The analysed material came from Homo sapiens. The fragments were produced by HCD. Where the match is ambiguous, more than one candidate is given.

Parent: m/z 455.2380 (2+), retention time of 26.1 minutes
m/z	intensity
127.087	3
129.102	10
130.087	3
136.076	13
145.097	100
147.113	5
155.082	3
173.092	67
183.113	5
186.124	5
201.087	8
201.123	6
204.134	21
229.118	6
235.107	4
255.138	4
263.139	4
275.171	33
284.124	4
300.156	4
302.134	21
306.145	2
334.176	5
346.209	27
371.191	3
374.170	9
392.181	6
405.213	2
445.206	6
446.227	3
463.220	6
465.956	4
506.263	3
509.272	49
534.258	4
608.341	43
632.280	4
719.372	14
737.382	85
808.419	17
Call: TAEVYAAGK
How sure: 99%
PTMs: none
Precursor mass error: +1.2 ppm
Matched intensity: 94%
Observed mass: 908.461 Da
Residues whose order the peaks leave open: none
Assigned peaks:
145.097	a2
737.382	y7
173.092	b2
509.272	y5
608.341	y6
275.171	y3
346.209	y4
302.134	b3
204.134	y2
808.419	y8
719.372	y7-H2O
136.076	imm Y
129.102	y1-H2O
374.170	internal EVY-H2O
201.087	internal AE
392.181	internal EVY
201.123	internal EV-CO
463.220	internal AEVY
229.118	internal EV
334.176	internal VYA
186.124	y2-H2O
147.113	y1
235.107	internal YA
263.139	internal VY
255.138	y5^2+
284.124	b3-H2O
300.156	internal AEV
155.082	b2-H2O
130.087	y1-NH3
306.145	internal YAA
405.213	internal VYAA